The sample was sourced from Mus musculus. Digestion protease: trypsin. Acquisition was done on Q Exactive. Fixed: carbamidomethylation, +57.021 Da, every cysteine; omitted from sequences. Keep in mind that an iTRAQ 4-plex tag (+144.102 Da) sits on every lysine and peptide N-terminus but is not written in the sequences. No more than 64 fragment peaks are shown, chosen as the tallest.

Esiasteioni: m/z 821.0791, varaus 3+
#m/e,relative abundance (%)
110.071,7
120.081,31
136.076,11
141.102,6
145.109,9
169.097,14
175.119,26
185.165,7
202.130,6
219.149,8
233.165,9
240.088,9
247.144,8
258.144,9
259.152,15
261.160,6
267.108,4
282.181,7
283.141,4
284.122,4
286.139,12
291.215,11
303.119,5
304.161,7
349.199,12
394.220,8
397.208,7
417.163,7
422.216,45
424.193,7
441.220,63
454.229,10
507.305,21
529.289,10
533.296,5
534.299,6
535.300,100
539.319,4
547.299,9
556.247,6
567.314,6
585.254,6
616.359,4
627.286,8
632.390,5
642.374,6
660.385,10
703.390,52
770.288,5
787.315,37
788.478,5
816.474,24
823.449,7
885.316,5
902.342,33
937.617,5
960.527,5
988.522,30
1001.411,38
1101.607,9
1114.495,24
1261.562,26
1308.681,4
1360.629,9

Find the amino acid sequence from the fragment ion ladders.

Precursor m/z 821.0791, charge 3+, neutral mass 2460.215 Da.

y series (read from the C-terminus; start 19.018, water plus a proton):
y1 175.119: +156.101 = R
y2 304.161: +129.042 = E
y3 441.220: +137.059 = H
y4 556.247: +115.027 = D
y5 627.286: +71.039 = A
y6 787.315: +160.029 = C(+57.02)
y7 902.342: +115.027 = D
y8 1001.411: +99.069 = V
y9 1114.495: +113.084 = L/I
y10 1261.562: +147.067 = F
y11 1360.629: +99.067 = V
Between the last y ion and the whole peptide (MH+): 1100.59 = a gap of unknown composition

b series | from N-terminus | start H+ (1.007):
b1 259.152: +258.145 = N with the terminal +144.10
b2 422.216: +163.064 = Y
b3 535.300: +113.084 = L/I
b5 703.390: +168.090 = a gap, perhaps A + P
b6 816.474: +113.084 = L/I
b8 988.522: +172.048 = a gap, perhaps D + G
b9 1101.607: +113.085 = L/I

These steps get as far as NYL<168.090>L<172.048>LVFLVDCADHER, leaving the gaps open. Mass does not tell L from I, so L stands for either.

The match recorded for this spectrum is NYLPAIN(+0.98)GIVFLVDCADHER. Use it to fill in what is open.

PA weighs 168.090, for the gap of 168.090.
N(+0.98)G weighs 172.048, for the gap of 172.048.
The whole peptide comes to 2460.223 Da, against 2460.215 measured.

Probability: 95%
Fragment matches: b3 at 535.300; y3 at 441.220; b5 at 703.390; b2 at 422.216; y8 at 1001.411; y6 at 787.315; y7 at 902.342; F immonium at 120.081; b8 at 988.522; y1 at 175.119; y10 at 1261.562; b6 at 816.474; y9 at 1114.495; a3 at 507.305; b1 at 259.152; internal PA at 169.097; internal IN(+0.98)G at 286.139; Y immonium at 136.076; internal PAIN(+0.98)G at 454.229; b9 at 1101.607; internal FL-28 at 233.165; y11 at 1360.629; cleaved tag at 145.109; internal VF-28 at 219.149; a2 at 394.220; internal VF at 247.144; y5 at 627.286; internal LPA at 282.181; y3-17 at 424.193; H immonium at 110.071; internal PAIN(+0.98) at 397.208; y2 at 304.161; internal FL at 261.160; y4 at 556.247; internal PAIN(+0.98)GI at 567.314; internal PA-28 at 141.102; y7-17 at 885.316; a8 at 960.527; y6-17 at 770.288; a6 at 788.478; internal HE at 267.108